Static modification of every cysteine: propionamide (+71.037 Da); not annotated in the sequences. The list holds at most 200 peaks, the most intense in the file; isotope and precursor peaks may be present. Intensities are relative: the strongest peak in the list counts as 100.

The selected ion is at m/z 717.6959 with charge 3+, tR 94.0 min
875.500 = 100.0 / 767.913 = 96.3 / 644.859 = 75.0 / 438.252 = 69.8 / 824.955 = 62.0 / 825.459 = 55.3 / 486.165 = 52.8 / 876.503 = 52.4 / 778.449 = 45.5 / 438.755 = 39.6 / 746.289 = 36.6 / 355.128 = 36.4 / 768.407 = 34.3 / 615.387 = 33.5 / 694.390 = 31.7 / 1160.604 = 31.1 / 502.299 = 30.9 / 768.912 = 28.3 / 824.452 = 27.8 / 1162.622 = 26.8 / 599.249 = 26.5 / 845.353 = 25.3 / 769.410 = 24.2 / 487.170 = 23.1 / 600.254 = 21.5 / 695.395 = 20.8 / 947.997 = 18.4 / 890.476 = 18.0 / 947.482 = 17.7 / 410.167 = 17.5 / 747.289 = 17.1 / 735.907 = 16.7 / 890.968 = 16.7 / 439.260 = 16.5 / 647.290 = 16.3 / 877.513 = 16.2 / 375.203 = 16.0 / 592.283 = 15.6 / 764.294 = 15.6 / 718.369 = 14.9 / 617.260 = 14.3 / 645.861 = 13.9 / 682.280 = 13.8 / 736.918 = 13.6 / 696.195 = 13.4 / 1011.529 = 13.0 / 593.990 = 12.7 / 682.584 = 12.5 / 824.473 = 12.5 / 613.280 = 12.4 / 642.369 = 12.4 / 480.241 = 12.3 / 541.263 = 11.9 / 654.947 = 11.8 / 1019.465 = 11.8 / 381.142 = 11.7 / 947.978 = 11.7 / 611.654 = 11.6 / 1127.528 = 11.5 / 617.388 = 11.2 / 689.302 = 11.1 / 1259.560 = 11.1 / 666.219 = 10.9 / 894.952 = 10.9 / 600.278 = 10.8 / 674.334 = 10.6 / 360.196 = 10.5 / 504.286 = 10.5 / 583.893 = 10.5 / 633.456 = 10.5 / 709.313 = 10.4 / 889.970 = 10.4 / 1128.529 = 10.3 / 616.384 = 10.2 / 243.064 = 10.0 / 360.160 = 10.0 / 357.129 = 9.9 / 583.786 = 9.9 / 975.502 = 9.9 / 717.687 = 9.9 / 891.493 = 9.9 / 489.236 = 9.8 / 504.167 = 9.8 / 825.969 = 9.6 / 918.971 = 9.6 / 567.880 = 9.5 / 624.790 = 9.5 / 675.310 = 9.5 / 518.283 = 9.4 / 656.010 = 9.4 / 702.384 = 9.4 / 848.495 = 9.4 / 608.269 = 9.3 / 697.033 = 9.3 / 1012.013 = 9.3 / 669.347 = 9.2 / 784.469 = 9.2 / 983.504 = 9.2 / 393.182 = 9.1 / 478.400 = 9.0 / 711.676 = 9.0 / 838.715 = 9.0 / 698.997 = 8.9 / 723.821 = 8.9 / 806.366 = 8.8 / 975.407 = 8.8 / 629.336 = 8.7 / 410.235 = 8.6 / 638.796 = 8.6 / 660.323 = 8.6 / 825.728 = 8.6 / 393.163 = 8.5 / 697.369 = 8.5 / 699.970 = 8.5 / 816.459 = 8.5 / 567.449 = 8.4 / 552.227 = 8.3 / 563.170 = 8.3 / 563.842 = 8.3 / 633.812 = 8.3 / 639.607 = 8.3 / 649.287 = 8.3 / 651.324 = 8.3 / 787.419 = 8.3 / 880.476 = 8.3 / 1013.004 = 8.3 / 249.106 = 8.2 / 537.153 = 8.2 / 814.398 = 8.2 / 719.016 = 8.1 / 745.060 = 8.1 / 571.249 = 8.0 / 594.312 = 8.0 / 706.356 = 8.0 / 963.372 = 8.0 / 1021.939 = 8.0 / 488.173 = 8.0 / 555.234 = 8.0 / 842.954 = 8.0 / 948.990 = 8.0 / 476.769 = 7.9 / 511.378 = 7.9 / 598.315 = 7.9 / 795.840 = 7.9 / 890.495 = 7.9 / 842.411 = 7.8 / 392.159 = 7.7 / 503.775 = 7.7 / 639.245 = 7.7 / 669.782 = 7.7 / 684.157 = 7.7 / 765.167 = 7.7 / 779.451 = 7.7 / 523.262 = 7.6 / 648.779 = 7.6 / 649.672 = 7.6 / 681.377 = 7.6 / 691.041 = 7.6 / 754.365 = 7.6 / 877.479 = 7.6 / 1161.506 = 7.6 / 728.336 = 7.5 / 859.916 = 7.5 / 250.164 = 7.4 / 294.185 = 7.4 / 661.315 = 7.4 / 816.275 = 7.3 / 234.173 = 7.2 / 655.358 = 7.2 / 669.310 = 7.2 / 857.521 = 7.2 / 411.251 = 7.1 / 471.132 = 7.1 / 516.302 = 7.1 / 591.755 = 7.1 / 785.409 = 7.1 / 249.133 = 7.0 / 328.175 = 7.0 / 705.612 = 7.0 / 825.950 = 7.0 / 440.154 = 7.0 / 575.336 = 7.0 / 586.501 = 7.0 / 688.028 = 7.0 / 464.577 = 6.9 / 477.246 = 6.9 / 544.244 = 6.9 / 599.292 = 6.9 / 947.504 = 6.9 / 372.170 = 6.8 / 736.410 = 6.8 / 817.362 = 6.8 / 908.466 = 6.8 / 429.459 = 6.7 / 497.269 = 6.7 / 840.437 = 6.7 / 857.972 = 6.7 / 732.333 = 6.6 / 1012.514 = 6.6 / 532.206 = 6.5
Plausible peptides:
1. EGADMLM[Oxidation]VKPGMPYLDIVR	secure, 99%
Molecular formula: C94H155N23O28S3
Monoisotopic mass: 2150.0574 Da
Error: +3.9 ppm
Share of listed intensity explained: 42%
Backbone bonds with an ion: 13 of 18
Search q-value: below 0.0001
Protein's organism: Homo sapiens
Precursor neutral mass: 2150.066 Da
Residues whose order the peaks leave open: G2-A3, P10-G11, D16-R19
Peaks accounted for:
355.128	b4-H2O+
360.160	int. DML
360.196	int. LM[Oxidation]V
375.203	int. M[Oxidation]VK
438.252	y7++
438.755	y7++ iso1
439.260	y7++ iso2
486.165	b5-H2O+
487.170	b5-H2O+ iso1
488.173	b5-H2O+ iso2
489.236	int. PYLD
502.299	y4+
503.775	y8++
504.167	b5+
599.249	b6-H2O+
600.254	b6-H2O+ iso1
615.387	y5+
617.260	b6+
638.796	b12++
644.859	y11++
694.390	y12++
711.676	p-H2O+++
735.907	y13-CH4SO++
736.410	y13-CH4SO++ iso1
746.289	b7-H2O+
747.289	b7-H2O+ iso1
764.294	b7+
767.913	y13++
778.449	y6+
779.451	y6+ iso1
824.452	y14++
845.353	b8-H2O+
857.972	y15-CH4SO++
875.500	y7+
876.503	y7+ iso1
877.513	y7+ iso2
889.970	y15++
890.476	y15++ iso1
947.482	y16++
947.978	y16++ iso1
1011.529	y18++
1127.528	b11-H2O+
1128.529	b11-H2O+ iso1
1160.604	y10+
1259.560	b12-NH3+

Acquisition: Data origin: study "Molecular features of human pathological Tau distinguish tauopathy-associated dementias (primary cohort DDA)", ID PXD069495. This sample is of Homo sapiens origin. Experimental condition: material: cerebral cortex; clinical group: Alzheimer disease; extract: sarkosyl-insoluble fraction. Protease: trypsin. Instrument of acquisition: timsTOF Pro.